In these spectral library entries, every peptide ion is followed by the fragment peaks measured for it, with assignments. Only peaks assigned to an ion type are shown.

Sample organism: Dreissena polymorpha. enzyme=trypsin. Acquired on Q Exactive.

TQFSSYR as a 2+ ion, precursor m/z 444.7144
74.061	828	a(1)
84.045	243	immonium Q-NH3
101.071	169	immonium Q
112.087	41	immonium R-NH3
120.081	126	immonium F
136.075	192	immonium Y
158.092	111	y(1)-NH3
175.119	407	y(1)
212.103	112	b(2)-H2O
230.113	493	b(2)
321.156	99	y(2)-NH3
338.178	41	y(2)
385.186	164	y(6)-H2O^2
408.185	39	y(3)-NH3
425.212	140	y(3)
512.245	507	y(4)
641.299	52	y(5)-H2O
642.289	45	y(5)-NH3
659.314	999	y(5)
770.344	112	y(6)-NH3
Certainty: almost certain, 99%

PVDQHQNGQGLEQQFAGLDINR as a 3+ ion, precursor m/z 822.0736
169.133	364	a(2)
171.113	100	internal-GL
175.119	329	y(1)
197.129	127	b(2)
257.124	111	internal-QQ
272.134	101	y(2)-NH3
289.161	129	y(2)
312.155	99	b(3)
402.246	567	y(3)
517.272	337	y(4)
522.725	145	b(10)-NH3^2
531.239	189	b(10)^2
577.276	179	b(5)
630.351	94	y(5)
652.301	115	b(12)^2
687.379	943	y(6)
705.337	167	b(6)
716.331	113	b(13)^2
758.416	998	y(7)
819.366	110	b(7)
876.397	105	b(8)
905.483	999	y(8)
1004.452	231	b(9)
1015.522	92	y(9)-H2O
1016.521	243	y(9)-NH3
1033.542	361	y(9)
1061.474	208	b(10)
1144.571	240	y(10)-NH3
1146.562	102	a(11)
1157.532	105	b(11)-NH3
1161.604	239	y(10)
1174.564	185	b(11)
1273.622	94	y(11)-NH3
1290.642	191	y(11)
1303.600	178	b(12)
Certainty: almost certain, 99%